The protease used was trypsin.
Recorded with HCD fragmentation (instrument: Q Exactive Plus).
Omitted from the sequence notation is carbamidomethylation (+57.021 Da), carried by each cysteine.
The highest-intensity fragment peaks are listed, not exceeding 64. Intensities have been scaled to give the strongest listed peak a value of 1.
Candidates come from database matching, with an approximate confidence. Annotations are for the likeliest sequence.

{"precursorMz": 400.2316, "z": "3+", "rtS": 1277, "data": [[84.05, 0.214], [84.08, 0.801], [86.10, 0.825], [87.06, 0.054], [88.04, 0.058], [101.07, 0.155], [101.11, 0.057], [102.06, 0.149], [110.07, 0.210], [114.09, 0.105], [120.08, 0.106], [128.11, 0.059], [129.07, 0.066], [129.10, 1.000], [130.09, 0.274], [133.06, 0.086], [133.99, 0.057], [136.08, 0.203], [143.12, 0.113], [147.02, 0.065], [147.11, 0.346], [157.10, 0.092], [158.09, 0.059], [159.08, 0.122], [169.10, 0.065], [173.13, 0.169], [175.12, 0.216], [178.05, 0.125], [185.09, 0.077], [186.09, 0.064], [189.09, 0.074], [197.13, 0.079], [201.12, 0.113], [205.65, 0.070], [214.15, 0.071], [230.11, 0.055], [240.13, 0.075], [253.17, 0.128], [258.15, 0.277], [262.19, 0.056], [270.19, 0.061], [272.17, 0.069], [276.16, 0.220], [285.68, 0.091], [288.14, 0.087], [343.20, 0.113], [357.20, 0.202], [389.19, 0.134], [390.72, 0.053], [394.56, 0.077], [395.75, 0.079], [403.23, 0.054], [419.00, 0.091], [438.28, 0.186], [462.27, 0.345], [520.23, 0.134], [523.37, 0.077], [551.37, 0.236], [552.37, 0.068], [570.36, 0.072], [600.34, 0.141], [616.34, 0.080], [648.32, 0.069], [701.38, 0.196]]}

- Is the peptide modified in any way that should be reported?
  The answer is no.

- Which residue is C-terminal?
  Lysine, K.

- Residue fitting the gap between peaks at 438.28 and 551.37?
  The residue matching the gap of 113.09 is leucine or isoleucine (L/I), residue mass 113.08.

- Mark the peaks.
  129.10  y1-H2O
86.10  immonium L/I
84.08  immonium K-NH3
147.11  y1
462.27  b8^2
258.15  y2-H2O
130.09  y1-NH3
551.37  b5
276.16  y2
175.12  b3-H2O^2
84.05  immonium E-H2O
438.28  b4
102.06  immonium E
520.23  y4
253.17  b2-NH3
395.75  b7-H2O^2
394.56  parent-NH3^3
523.37  a5
648.32  y5
270.19  b2
88.04  immonium D
101.11  immonium K

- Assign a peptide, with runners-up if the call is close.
  1) LRPALKEDEK 99%

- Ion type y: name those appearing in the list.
  y1, y2, y4 and y5.

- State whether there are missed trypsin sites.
  1 in total, after K6.